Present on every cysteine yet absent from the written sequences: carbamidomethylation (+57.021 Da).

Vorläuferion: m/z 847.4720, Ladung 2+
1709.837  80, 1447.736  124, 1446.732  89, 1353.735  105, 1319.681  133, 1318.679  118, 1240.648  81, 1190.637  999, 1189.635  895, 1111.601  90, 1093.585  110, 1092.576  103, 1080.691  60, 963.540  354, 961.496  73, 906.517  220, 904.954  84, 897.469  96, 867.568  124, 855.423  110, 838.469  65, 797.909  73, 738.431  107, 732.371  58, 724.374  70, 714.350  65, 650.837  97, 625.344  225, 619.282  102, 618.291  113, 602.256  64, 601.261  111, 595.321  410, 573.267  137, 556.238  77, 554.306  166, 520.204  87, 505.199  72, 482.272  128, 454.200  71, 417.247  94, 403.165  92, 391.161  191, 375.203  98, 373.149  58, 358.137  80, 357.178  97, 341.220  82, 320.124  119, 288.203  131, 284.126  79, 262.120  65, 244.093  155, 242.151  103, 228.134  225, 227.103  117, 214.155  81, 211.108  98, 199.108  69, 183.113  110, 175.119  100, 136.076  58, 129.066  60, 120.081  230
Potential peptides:
  QLVLETLYALTSNTK | 0.90
Mods: none
Molecular formula: C76H128N18O25
Precursor error: -0.2 ppm
Share of listed intensity explained: 10%
Bonds covered: 5 of 14
Protein: DnaJ homolog subfamily C member 13 isoform X3 (LOC101887092, A0AC58IT53)
Observed mass: 1692.929 Da
Order taken from the database: Q1-L2, T6-L7, Y8-K15
Matched peaks:
m/z 136.076: Y immonium
m/z 214.155: a2
m/z 242.151: b2
m/z 341.220: b3
m/z 838.469: precursor-H2O++
m/z 897.469: y8
m/z 1093.585: y10-H2O
m/z 1111.601: y10
m/z 1240.648: y11
m/z 1353.735: y12
Another precursor seems to contribute: LNENFLVDFGAEPEGPALAHELR [z=3] - y1 175.119, b2 228.134, y2 288.203, b3 357.178, y3 417.247, y4 554.306, b5 618.291, y5 625.344, y6 738.431, y8 906.517, y9 963.540, y11 1189.635, y12 1318.679, y14 1446.732

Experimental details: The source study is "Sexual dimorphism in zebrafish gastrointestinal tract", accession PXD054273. The sample derives from Danio rerio. The sample: material: gastrointestinal tract. Protease for the digest: trypsin. The spectra come from Q Exactive HF, and fragmentation was by HCD.